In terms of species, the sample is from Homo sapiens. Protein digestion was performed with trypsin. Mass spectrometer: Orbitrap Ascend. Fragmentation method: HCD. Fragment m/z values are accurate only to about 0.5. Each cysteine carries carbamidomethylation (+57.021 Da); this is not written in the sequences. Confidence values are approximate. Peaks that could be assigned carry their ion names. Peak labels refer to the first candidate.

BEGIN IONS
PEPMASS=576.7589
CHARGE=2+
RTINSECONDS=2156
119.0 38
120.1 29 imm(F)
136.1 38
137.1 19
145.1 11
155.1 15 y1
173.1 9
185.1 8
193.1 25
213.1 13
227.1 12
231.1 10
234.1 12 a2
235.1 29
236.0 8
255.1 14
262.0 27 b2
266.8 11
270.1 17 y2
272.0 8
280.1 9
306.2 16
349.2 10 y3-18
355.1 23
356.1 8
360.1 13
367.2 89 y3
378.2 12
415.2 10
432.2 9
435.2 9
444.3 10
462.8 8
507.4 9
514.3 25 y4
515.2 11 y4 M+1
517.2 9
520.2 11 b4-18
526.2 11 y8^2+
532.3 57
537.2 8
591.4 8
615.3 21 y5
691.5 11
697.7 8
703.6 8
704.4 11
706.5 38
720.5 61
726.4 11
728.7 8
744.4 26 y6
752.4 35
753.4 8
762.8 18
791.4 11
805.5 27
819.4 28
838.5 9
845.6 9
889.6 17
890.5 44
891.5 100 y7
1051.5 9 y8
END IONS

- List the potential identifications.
  TCFETFPDK(+8.01) (prob. 99%)

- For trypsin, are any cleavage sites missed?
  Count: 0.

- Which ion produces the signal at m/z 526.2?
  The ion at m/z 526.2 is y8^2+, corresponding to the last 8 residues (CFETFPDK), charge 2+.